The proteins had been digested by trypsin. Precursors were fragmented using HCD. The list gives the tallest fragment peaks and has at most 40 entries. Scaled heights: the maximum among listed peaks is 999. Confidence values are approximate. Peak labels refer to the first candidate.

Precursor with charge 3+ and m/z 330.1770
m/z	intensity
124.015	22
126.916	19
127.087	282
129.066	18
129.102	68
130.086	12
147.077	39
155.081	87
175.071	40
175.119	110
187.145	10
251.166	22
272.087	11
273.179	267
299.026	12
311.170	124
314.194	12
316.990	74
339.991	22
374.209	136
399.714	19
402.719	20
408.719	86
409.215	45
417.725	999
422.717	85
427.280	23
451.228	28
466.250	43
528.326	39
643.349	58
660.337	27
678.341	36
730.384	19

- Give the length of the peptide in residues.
  The peptide is 9 residues long.

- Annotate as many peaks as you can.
  417.725 is y7 2+; 127.087 is a2; 273.179 is y4 2+; 374.209 is y6 2+; 311.170 is y8 3+; 175.119 is y1; 155.081 is b2; 408.719 is y7-H2O 2+; 643.349 is y5-NH3; 409.215 is y7-NH3 2+; 466.250 is y8 2+; 175.071 is int SS; 528.326 is y4-NH3; 147.077 is int SS-CO; 730.384 is y6-NH3

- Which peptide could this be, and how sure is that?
  - GPSSDRTLR, 0.99